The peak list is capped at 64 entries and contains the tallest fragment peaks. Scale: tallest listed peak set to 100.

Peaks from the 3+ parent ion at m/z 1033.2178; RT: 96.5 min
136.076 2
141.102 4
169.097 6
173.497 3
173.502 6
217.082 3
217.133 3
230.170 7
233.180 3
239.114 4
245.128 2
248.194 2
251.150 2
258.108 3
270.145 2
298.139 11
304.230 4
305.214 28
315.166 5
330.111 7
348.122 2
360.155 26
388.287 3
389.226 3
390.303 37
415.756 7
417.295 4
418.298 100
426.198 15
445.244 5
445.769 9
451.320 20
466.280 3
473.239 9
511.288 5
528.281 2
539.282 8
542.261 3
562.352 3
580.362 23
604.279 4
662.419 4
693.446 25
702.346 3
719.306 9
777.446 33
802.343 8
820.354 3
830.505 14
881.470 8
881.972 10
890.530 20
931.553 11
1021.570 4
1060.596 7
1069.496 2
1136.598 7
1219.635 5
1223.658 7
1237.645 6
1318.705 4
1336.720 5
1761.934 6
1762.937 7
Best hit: [TMTpro]-IPFDLMDTVPAEQLYETHLEK[TMTpro], probability 0.99
PTMs: a TMTpro tag on the N-terminus and a TMTpro tag on K21
Intensity explained: 85%
Explained peaks:
136.076 2 immonium Y
141.102 4 internal PA-CO
169.097 6 internal PA
173.497 3 unknown
173.502 6 unknown
217.082 3 internal DT
217.133 3 internal PF-CO
230.170 7 unknown
233.180 3 unknown
239.114 4 internal TH
245.128 2 internal PF
248.194 2 unknown
251.150 2 internal HL
258.108 3 internal EQ
270.145 2 unknown
298.139 11 internal PAE
304.230 4 unknown
305.214 28 cleaved tag
315.166 5 unknown
330.111 7 internal MDT-H2O
348.122 2 internal MDT
360.155 26 internal PFD
388.287 3 unknown
389.226 3 unknown
390.303 37 a1
415.756 7 y4++
417.295 4 unknown
418.298 100 b1
426.198 15 internal PAEQ
445.244 5 unknown
445.769 9 unknown
451.320 20 y1
466.280 3 y5++
473.239 9 internal PFDL
511.288 5 unknown
528.281 2 unknown
539.282 8 internal PAEQL
542.261 3 unknown
562.352 3 y2-H2O
580.362 23 y2
604.279 4 internal PFDLM
662.419 4 b3
693.446 25 y3
702.346 3 internal PAEQLY
719.306 9 internal PFDLMD
777.446 33 b4
802.343 8 unknown
820.354 3 unknown
830.505 14 y4
881.470 8 y12++
881.972 10 y12++ M+1
890.530 20 b5
931.553 11 y5
1021.570 4 b6
1060.596 7 y6
1069.496 2 unknown
1136.598 7 b7
1219.635 5 b8-H2O
1223.658 7 y7
1237.645 6 b8
1318.705 4 b9-H2O
1336.720 5 b9
1761.934 6 unknown
1762.937 7 unknown

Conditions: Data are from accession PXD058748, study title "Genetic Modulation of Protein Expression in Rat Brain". Sample species: Rattus norvegicus. Sample conditions: material: whole brain. Digested with trypsin. Acquired on Orbitrap Fusion with HCD.